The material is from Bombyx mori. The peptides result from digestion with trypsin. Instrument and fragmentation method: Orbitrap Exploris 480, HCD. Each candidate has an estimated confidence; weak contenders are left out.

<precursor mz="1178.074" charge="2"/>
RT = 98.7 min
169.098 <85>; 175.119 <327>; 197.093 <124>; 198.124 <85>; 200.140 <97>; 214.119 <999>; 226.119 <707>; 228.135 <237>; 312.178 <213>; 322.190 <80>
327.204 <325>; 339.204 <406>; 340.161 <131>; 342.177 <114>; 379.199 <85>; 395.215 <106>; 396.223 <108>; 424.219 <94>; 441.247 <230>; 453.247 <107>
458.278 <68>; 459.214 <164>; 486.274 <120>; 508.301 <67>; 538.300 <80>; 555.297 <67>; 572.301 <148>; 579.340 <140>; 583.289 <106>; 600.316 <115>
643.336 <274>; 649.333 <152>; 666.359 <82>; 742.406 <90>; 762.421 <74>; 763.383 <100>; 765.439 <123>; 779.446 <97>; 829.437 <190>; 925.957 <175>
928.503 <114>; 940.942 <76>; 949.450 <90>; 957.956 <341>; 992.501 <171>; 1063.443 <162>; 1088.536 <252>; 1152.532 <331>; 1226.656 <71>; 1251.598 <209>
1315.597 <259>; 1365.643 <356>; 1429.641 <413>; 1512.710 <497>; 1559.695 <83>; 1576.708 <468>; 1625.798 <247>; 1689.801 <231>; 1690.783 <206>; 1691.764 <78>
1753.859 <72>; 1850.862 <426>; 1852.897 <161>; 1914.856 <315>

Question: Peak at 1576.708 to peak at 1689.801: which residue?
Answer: The observed gap, 113.093, agrees with the residue mass of leucine or isoleucine (L/I), 113.084.

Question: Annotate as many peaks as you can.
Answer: 175.119 y1, 312.178 y2, 459.214 y3, 572.301 y4, 643.336 y5, 742.406 y6, 829.437 y7, 992.501 y8, 1152.532 y9, 1315.597 y10, 1429.641 y11, 1576.708 y12, 1689.801 y13, 957.956 y15++, 214.119 b2, 327.204 b3, 441.247 b4, 538.300 b5, 666.359 b6, 779.446 b7, 395.215 y3-CH4SO, 508.301 y4-CH4SO, 579.340 y5-CH4SO, 765.439 y7-CH4SO, 928.503 y8-CH4SO, 1088.536 y9-CH4SO, 1251.598 y10-CH4SO, 1365.643 y11-CH4SO, 1512.710 y12-CH4SO, 1559.695 y12-NH3, 1625.798 y13-CH4SO, 1753.859 y14-CH4SO, 925.957 y15-CH4SO++, 949.450 y15-NH3++, 197.093 b2-NH3, 424.219 b4-NH3, 649.333 b6-NH3, 762.421 b7-NH3, 198.124 PQ-CO internal, 200.140 NL-CO internal, 226.119 PQ internal, 228.135 NL internal, 339.204 PQL internal, 340.161 NPQ internal, 342.177 NLN internal, 453.247 LNPQ internal, 486.274 PQLF internal, 600.316 PQLFN internal, 763.383 PQLFNY internal

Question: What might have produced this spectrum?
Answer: VNLNPQLFNYC[+57.0215]YSVALM[+15.9949]HR
How sure: near certain, 99%

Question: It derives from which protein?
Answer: Phenoloxidase subunit 2 (Q27452), residues 121 to 139; it is shared, with other genes numbering 2.

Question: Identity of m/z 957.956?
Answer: Peak m/z 957.956 -> y15++: the last 15 residues (PQLFNYCYSVALMHR), charge 2+.